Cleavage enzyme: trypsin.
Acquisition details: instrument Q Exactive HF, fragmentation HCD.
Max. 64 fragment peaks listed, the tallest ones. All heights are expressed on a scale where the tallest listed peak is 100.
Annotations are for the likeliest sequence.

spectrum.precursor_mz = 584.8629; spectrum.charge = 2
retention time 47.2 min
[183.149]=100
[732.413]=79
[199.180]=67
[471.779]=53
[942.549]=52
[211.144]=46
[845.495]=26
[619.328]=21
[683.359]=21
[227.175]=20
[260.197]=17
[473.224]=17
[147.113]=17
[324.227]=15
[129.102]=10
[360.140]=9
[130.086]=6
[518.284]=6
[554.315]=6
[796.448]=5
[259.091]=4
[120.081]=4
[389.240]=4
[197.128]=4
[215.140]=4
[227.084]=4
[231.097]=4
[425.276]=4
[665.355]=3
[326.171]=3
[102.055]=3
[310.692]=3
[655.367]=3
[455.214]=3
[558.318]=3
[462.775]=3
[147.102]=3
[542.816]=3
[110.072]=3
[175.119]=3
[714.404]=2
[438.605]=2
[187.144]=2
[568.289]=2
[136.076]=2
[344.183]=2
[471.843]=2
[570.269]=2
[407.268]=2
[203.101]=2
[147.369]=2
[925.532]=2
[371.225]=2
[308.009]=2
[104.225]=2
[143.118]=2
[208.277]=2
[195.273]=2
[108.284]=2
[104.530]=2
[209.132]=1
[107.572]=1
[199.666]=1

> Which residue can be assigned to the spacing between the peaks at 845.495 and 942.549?
Measured gap 97.054 versus residue mass 97.053: a match to proline (P).

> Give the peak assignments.
y1 +K 147.113
y2 +I 260.197
y3 +E 389.240
y4 +E 518.284
y5 +T 619.328
y6 +L 732.413
y7 +I 845.495
y8 +P 942.549
y8^2 471.779
b2 +IL 227.175
b3 +P 324.227
y1-H2O 129.102
y1-NH3 130.086
y3-H2O 371.225
y6-H2O 714.404
y8-NH3 925.532
y8-H2O^2 462.775
a2 199.180
int(LP-CO) 183.149
int(LT-CO) 187.144
int(LT-H2O) 197.128
int(TE-CO) 203.101
int(LP) 211.144
int(LT) 215.140
int(TE) 231.097
int(EE) 259.091
int(LTE-H2O) 326.171
int(LTE) 344.183
int(TEE) 360.140
int(PILT) 425.276
int(LTEE) 473.224
int(PILTE) 554.315
int(PILTEE) 683.359
imm(E) 102.055

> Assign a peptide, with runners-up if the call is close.
ILPILTEEIK
Estimated confidence: confident
Not ruled out: none

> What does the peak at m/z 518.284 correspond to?
The peak at m/z 518.284 is assigned to y4, which represents the last 4 residues (EEIK), charge 1+.

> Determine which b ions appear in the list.
b2 and b3.

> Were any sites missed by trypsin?
None were missed.